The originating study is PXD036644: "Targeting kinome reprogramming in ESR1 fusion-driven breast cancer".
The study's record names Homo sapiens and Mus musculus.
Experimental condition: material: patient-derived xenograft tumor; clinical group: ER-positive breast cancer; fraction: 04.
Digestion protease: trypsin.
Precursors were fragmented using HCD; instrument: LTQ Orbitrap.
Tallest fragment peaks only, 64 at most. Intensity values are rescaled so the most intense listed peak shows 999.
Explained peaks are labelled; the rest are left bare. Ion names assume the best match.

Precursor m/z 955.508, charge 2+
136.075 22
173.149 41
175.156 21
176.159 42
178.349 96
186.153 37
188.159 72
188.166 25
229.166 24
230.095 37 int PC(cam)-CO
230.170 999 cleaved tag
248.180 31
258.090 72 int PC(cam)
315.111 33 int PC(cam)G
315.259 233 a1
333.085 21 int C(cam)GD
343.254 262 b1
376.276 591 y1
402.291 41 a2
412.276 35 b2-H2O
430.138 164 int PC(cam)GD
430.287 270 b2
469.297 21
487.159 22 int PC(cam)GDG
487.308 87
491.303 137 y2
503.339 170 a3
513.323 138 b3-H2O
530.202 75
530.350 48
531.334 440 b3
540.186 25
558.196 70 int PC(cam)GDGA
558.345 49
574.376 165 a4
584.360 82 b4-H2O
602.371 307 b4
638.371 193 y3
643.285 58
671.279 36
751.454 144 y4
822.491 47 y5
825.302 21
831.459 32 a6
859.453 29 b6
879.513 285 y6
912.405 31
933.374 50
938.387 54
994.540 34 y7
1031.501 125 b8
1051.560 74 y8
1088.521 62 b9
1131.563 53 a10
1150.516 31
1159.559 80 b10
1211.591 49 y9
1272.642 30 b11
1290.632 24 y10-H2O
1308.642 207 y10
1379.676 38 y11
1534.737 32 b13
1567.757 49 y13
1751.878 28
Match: (tmt)-ISTAPC(cam)GDGALFDK(tmt)
Match confidence: 0.99
Calculated mass: 1909.0021 Da
Backbone bonds with an ion: 13 of 13
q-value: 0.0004
Termini: one end was not made by the enzyme
Order not fixed by the main ion series: none